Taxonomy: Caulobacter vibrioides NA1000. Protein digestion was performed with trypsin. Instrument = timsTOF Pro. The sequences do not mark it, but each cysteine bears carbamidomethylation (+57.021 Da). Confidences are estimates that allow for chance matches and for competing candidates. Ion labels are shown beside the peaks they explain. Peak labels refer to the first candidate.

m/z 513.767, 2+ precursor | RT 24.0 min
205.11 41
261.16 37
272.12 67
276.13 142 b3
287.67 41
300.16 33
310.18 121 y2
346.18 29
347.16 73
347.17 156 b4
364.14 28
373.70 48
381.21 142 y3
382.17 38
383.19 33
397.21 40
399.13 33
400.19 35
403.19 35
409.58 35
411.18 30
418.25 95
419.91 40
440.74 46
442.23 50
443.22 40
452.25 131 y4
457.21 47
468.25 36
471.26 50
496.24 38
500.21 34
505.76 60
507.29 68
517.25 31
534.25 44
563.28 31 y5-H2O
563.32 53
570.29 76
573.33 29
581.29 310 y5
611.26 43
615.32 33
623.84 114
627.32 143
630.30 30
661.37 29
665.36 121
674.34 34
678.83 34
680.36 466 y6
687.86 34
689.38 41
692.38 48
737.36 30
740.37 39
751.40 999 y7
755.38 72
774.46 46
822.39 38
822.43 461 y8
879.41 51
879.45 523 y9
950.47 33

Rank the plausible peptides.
{"FGAAVEAAYK": "near certain, 99%"}